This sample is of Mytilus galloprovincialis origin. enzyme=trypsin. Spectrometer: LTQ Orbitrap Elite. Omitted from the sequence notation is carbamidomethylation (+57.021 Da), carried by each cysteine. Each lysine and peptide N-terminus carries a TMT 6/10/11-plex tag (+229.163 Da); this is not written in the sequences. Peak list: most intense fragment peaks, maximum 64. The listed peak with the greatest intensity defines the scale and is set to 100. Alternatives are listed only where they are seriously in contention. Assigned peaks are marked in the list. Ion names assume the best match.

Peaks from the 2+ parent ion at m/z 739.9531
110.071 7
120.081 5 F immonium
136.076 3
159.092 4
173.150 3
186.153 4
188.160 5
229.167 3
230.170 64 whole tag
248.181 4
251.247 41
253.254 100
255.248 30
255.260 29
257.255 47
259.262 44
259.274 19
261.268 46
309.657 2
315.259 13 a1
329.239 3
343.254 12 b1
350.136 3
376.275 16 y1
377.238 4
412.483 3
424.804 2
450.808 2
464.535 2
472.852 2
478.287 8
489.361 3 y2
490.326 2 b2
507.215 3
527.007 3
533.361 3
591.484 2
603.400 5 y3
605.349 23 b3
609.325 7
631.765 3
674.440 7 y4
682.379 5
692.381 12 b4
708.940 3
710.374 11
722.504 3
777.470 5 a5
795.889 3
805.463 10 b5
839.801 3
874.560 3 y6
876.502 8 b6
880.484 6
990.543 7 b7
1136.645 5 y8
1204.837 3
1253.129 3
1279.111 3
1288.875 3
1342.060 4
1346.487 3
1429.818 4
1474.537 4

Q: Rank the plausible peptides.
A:
* LFDSLANLK	99%

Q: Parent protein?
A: Dynein heavy chain, axonemal (MGAL_10B063050, A0A8B6DPS1), residues 1609 to 1617; the same sequence is also encoded elsewhere (other genes: 1).